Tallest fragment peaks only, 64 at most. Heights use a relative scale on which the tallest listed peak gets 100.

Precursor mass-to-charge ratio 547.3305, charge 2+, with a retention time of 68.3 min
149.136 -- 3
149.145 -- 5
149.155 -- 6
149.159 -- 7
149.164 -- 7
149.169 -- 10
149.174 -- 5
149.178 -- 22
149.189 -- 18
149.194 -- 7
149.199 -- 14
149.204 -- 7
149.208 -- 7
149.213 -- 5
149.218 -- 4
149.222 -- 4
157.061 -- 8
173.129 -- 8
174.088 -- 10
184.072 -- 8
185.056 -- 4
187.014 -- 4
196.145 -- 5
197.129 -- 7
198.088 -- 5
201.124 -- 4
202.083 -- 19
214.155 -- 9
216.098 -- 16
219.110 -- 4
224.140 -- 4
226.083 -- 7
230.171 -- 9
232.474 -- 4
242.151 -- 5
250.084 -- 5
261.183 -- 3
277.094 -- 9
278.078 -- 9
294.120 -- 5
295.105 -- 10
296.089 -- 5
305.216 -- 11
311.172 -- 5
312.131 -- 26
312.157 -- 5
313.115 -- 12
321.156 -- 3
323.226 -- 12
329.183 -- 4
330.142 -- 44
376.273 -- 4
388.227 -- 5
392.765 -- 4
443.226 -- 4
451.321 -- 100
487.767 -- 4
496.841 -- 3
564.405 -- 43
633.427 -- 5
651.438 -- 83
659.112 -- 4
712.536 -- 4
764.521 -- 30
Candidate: NSQLSLK(tmtpro) - near certain, 98%
Modifications: a TMTpro tag on K7
Elemental formula: C41[13C]7H85N11[15N]2O15
Error: +0.1 ppm
Share of listed intensity explained: 62%
Bond coverage: 5 of 6
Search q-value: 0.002
Observed mass: 1092.646 Da
Fragment assignments: 173.129 (internal-LS-CO), 174.088 (a2+), 184.072 (b2-H2O+), 185.056 (b2-NH3+), 198.088 (internal-SQ-H2O), 201.124 (internal-LS), 202.083 (b2+), 214.155 (internal-QL-CO), 216.098 (internal-SQ), 242.151 (internal-QL), 305.216 (intact tag), 311.172 (internal-SQL-H2O), 312.131 (b3-H2O+), 313.115 (b3-NH3+), 329.183 (internal-SQL), 330.142 (b3+), 443.226 (b4+), 451.321 (y1+), 564.405 (y2+), 633.427 (y3-H2O+), 651.438 (y3+), 764.521 (y4+)

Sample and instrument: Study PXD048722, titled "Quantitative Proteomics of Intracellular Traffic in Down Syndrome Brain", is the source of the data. The sample was taken from Mus musculus. The study asks whether chronic fluoxetine treatment in young adulthood changes the synaptic proteome of the cerebral cortex in the Ts65Dn Down syndrome mouse model compared with euploid littermates. Male trisomic and euploid mice received fluoxetine or water from 28 to 88 days of age (4 per group), and synaptic fractions were compared by multiplexed quantitative proteomics. Conditions of this sample: strain: Ts65Dn x B6C3F1 offspring; material: cerebral cortex synaptic fraction; extract: Triton-insoluble synaptic fraction. The sample was digested using trypsin. Spectra from Orbitrap Fusion.